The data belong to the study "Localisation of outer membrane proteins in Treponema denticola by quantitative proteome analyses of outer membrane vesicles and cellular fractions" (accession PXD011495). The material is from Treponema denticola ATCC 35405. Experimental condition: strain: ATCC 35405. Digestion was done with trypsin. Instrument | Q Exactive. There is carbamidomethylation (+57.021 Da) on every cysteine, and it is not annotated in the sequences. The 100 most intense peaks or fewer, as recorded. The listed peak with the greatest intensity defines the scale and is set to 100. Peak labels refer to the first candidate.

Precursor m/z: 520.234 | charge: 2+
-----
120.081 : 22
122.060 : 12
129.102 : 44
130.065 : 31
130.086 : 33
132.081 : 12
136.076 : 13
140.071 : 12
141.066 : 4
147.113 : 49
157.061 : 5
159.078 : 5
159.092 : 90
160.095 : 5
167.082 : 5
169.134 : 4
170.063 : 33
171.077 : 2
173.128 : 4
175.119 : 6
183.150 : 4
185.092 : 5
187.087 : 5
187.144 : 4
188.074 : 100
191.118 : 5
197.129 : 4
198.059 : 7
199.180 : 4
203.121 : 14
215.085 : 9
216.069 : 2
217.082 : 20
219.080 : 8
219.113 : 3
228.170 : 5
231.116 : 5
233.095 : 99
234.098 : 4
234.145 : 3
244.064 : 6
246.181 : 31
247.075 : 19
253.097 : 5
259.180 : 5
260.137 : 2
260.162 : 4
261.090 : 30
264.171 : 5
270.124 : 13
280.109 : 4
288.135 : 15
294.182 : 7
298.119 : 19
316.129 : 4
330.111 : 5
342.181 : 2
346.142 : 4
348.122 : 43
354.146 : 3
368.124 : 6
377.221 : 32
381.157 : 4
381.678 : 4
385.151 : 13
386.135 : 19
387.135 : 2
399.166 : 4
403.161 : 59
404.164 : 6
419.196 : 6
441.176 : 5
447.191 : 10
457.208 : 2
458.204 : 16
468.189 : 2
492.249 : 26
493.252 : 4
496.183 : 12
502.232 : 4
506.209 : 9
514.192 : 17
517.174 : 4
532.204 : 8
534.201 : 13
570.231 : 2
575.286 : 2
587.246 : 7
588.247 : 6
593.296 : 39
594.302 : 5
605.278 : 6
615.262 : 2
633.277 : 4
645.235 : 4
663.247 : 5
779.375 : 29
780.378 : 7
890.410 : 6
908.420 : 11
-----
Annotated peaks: 147.113 y1, 246.181 y2, 377.221 y3, 492.249 y4, 593.296 y5, 779.375 y6, 908.420 y7, 261.090 b2, 663.247 b5, 129.102 y1-H2O, 130.086 y1-NH3, 228.170 y2-H2O, 575.286 y5-H2O, 381.678 y6-NH3++, 890.410 y7-H2O, 645.235 b5-H2O, 233.095 a2, 330.111 TDM-H2O internal, 346.142 DMV internal, 348.122 TDM internal, 385.151 WTD-H2O internal, 403.161 WTD internal, 447.191 TDMV internal, 532.204 EWTD internal, 534.201 WTDM internal, 159.092 W immonium, 160.095 W immonium M+1, 234.098 a2 M+1, 404.164 WTD internal M+1, 493.252 y4 M+1, 594.302 y5 M+1, 780.378 y6 M+1
ID: MEWTDMVK [99%]
Molecular formula: C45H70N10O14S2 | Calculated monoisotopic mass: 1038.4514 Da | Matched intensity: 54% | Cleavages seen: 7 of 7 | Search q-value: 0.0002 | Source protein: Chaperonin GroEL (groEL, Q73NH7) | Residues: 483-490 | Neutral mass: 1038.453 Da | Order taken from the database: none